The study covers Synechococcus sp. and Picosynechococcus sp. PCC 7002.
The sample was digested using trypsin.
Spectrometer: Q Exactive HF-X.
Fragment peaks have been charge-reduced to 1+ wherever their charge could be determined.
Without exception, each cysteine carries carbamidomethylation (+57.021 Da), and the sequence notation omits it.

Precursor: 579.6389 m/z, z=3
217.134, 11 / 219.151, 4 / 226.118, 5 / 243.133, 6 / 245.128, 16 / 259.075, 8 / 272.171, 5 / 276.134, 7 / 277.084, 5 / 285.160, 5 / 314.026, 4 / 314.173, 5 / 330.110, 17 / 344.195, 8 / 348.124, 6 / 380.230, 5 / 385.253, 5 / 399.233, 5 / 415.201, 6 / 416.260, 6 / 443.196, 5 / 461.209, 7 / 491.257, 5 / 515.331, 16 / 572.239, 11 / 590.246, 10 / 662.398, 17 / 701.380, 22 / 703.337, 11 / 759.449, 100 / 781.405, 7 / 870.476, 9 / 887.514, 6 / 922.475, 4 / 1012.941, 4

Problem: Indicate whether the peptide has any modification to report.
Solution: The answer is yes: oxidation on M2.

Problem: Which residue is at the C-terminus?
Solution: Arginine (R)

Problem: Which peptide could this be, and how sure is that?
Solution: EM(ox)AIELFQPFVIQR - 99%

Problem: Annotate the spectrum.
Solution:
416.26  y3
515.33  y4
662.40  y5
759.45  y6
380.23  y6^2+
887.51  y7
277.08  b2
348.12  b3
461.21  b4
590.25  b5
703.34  b6
399.23  y3-NH3
870.48  y7-NH3
259.08  b2-H2O
330.11  b3-H2O
443.20  b4-H2O
572.24  b5-H2O
217.13  int. PF-CO
226.12  int. QP
243.13  int. IE
245.13  int. PF
276.13  int. FQ
314.17  int. AIE
344.20  int. PFV

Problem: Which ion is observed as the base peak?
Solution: Ion: y6. m/z: 759.449. Corresponds to the last 6 residues (PFVIQR), charge 1+.

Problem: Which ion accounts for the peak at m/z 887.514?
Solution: m/z 887.514: y7, the last 7 residues (QPFVIQR), charge 1+.